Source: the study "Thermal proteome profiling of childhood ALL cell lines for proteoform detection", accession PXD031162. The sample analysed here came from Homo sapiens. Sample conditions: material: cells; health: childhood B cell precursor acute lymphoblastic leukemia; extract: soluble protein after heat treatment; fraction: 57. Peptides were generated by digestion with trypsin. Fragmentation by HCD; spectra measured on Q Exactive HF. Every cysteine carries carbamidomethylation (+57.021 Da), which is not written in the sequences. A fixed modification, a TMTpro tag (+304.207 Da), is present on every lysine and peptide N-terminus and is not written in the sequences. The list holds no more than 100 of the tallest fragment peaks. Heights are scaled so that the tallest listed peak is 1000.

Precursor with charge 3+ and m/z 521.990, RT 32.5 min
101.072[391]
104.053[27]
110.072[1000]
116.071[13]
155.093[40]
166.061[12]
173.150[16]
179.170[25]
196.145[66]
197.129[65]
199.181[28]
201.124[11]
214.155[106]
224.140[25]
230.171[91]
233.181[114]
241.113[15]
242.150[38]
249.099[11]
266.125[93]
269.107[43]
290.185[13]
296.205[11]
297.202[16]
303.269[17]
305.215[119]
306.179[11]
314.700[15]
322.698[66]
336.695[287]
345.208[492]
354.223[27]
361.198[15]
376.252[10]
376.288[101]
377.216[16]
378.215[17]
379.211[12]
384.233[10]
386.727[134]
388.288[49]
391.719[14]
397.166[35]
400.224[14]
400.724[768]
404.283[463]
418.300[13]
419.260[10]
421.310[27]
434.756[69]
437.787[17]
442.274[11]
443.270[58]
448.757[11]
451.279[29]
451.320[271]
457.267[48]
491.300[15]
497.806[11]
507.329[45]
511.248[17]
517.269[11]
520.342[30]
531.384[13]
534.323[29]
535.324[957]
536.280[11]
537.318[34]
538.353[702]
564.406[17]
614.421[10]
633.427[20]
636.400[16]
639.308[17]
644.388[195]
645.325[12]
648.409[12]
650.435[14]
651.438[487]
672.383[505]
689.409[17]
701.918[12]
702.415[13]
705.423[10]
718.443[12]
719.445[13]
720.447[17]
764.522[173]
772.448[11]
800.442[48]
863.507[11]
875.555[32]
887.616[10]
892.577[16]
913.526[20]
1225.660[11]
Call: VMHQIISK
Posterior probability: 99%
Modifications: only the fixed ones
Elemental formula: C58[13C]14H124N14[15N]4O17S
Matched intensity: 78%
Backbone bonds with an ion: 7 of 7
Protein: Rho GTPase-activating protein 45 (ARHGAP45, Q92619)
Location: 160-167
Protein's organism: Homo sapiens
Stretches of unproven order: none
Fragment ions: 110.072 = imm. H | 535.324 = b2 | 400.724 = b4 2+ | 538.353 = y2 | 672.383 = b3 | 651.438 = y3 | 404.283 = b1 | 101.072 = imm. Q | 336.695 = b3 2+ | 451.320 = y1 | 644.388 = a3 | 764.522 = y4 | 305.215 = tag ion | 214.155 = internal-QI-CO | 376.288 = a1 | 266.125 = internal-HQ | 800.442 = b4 | 457.267 = b5 2+ | 507.329 = a2 | 269.107 = internal-MH | 242.150 = internal-QI | 397.166 = internal-MHQ | 875.555 = y5-NH3 | 520.342 = y2-H2O | 104.053 = imm. M | 633.427 = y3-H2O | 913.526 = b5 | 437.787 = y5-H2O 2+ | 892.577 = y5 | 241.113 = internal-MH-CO | 391.719 = b4-H2O 2+ | 379.211 = internal-HQI | 448.757 = b5-NH3 2+ | 201.124 = internal-IS | 772.448 = a4